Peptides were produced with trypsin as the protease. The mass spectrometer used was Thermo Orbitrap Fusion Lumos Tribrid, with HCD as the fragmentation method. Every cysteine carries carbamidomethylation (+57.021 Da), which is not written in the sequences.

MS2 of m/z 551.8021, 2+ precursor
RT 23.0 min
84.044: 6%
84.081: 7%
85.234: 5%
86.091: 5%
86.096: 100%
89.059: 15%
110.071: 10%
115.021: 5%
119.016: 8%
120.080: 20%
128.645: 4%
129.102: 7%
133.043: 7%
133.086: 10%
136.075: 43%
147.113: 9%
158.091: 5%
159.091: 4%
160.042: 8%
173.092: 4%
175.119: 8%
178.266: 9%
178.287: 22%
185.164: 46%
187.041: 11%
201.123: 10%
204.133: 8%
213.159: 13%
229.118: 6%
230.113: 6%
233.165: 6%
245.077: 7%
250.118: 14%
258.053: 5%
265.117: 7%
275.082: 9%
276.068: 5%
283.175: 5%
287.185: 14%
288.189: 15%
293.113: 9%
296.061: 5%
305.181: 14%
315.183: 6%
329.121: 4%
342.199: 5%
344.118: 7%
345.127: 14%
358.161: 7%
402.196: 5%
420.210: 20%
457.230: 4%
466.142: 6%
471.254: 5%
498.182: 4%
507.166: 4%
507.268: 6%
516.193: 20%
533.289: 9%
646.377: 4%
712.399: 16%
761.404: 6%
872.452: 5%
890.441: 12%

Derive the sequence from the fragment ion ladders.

The neutral mass of the precursor (m/z 551.8021, 2+) is 1101.590 Da.

The y series goes from the C-terminus, and its starting value is water plus a proton (19.018):
y1 147.113: +128.095 = K
y2 204.133: +57.020 = G
y3 305.181: +101.048 = T
y4 420.210: +115.029 = D
y5 533.289: +113.079 = L/I
y6 646.377: +113.088 = L/I
y7 761.404: +115.027 = D
y8 890.441: +129.037 = E
What remains between the final y ion and the whole peptide (MH+)? 212.16 = maybe L/I + V; order not shown

Stepping through the b ions from the N-terminus, beginning from a proton (1.007):
b2 213.159: +212.152 = maybe L/I + V; order not shown
b3 342.199: +129.040 = E
b4 457.230: +115.031 = D

Sequence with mass gaps: <212.152>EDLLDTGK. Mass does not tell L from I, so L stands for either.

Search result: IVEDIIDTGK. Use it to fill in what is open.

IV weighs 212.152, for the gap of 212.152.
Whole peptide: calculated 1101.592 Da, measured 1101.590.

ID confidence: confident
Interpreted peaks: 84.04: E-H2O immonium, 84.08: K-NH3 immonium, 86.10: L/I immonium, 129.10: y1-H2O, 147.11: y1, 185.16: a2, 204.13: y2, 213.16: b2, 305.18: y3, 315.18: y6-NH3++, 342.20: b3, 358.16: int. EDI, 402.20: y4-H2O, 420.21: y4, 457.23: b4, 533.29: y5, 646.38: y6, 761.40: y7, 872.45: y8-H2O, 890.44: y8